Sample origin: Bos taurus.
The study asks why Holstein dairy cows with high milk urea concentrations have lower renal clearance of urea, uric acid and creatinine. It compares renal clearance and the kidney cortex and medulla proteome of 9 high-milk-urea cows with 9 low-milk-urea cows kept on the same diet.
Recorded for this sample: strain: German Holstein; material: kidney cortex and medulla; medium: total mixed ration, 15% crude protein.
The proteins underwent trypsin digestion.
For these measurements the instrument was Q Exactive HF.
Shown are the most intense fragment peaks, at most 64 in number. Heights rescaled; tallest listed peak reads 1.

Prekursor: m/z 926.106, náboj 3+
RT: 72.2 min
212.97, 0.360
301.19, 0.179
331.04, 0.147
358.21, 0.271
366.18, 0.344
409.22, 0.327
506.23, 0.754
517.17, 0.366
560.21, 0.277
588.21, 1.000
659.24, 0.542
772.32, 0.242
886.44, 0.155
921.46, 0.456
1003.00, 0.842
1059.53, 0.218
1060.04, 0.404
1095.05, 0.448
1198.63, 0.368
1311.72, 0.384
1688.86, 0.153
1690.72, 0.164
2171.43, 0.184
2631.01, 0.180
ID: HIDC(+47.98)AAIYGNETEIGEALKENVGPGK (confidence 40%); or another sequence or form (confidence 60%)
Measured neutral mass: 2775.296 Da
Peak assignments:
212.97, 0.360 unassigned
301.19, 0.179 y3
331.04, 0.147 unassigned
358.21, 0.271 y4
366.18, 0.344 b3
409.22, 0.327 unassigned
506.23, 0.754 unassigned
517.17, 0.366 b4
560.21, 0.277 a5
588.21, 1.000 b5
659.24, 0.542 b6
772.32, 0.242 b7
886.44, 0.155 unassigned
921.46, 0.456 y18++
1003.00, 0.842 y19++
1059.53, 0.218 y20++
1060.04, 0.404 y20++ iso1
1095.05, 0.448 y21++
1198.63, 0.368 y12
1311.72, 0.384 y13
1688.86, 0.153 unassigned
1690.72, 0.164 unassigned
2171.43, 0.184 unassigned
2631.01, 0.180 unassigned